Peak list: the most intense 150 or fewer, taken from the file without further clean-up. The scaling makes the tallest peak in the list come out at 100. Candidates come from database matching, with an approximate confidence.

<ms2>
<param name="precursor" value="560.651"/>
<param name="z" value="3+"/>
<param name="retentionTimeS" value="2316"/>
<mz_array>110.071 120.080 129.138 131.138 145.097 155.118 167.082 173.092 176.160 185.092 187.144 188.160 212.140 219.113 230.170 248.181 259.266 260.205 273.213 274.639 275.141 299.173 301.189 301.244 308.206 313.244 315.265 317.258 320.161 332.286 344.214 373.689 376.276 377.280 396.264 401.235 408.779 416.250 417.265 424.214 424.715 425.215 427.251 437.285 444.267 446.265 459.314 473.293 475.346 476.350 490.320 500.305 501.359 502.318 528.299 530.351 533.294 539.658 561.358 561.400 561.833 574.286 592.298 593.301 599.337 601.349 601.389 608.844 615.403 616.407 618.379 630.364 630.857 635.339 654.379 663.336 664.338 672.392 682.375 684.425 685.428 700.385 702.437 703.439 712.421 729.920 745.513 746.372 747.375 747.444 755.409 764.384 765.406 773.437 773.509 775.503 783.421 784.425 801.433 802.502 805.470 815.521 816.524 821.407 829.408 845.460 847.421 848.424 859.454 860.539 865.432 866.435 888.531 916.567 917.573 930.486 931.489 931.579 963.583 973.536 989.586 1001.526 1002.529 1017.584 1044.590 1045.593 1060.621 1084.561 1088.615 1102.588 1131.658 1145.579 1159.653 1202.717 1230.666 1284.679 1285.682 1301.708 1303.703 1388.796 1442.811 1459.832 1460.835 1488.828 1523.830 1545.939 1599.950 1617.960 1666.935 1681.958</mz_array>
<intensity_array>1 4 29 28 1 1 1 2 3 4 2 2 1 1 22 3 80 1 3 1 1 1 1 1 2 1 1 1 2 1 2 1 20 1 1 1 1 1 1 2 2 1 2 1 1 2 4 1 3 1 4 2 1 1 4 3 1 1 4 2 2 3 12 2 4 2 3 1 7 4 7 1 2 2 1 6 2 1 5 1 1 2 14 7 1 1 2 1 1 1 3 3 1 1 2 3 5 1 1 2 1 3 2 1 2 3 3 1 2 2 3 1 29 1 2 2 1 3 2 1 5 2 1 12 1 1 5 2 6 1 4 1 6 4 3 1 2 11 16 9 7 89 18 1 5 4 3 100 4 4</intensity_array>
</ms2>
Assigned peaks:
376.276 y1 +K[TMT6plex]
475.346 y2 +V
615.403 y4 +GT[Dehydrated]
308.206 y4^2
702.437 y5 +S
815.521 y6 +L
916.567 y7 +T
344.214 b1 +[TMT6plex]-N
592.298 b3 +TM[Oxidation]
663.336 b4 +A
764.384 b5 +T
865.432 b6 +T
684.425 y5-H2O
500.305 y8-H2O^2
427.251 b2-H2O
528.299 b3-CH4SO
574.286 b3-H2O
599.337 b4-CH4SO
700.385 b5-CH4SO
746.372 b5-H2O
801.433 b6-CH4SO
847.421 b6-H2O
417.265 a2
635.339 a4
230.170 intact tag
129.138 tag reporter
131.138 tag reporter
377.280 y1 iso1
476.350 y2 iso1
593.301 b3 iso1
616.407 y4 iso1
664.338 b4 iso1
685.428 y5-H2O iso1
703.439 y5 iso1
747.375 b5-H2O iso1
816.524 y6 iso1
848.424 b6-H2O iso1
866.435 b6 iso1
Candidate sequences: {"[TMT6plex]-NTM[Oxidation]ATTLSGT[Dehydrated]VK[TMT6plex]": "very low"}

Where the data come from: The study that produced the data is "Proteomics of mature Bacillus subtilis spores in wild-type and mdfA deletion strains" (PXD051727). The analysed material came from Bacillus subtilis PY79. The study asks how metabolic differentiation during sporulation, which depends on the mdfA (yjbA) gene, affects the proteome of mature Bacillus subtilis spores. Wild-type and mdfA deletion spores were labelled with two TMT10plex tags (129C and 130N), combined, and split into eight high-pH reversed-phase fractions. Experimental condition: strain: PY79; material: mature spores; extract: high pH reversed-phase peptide fraction; fraction: 5. Peptides were generated by digestion with trypsin. The spectra were recorded on Orbitrap Fusion.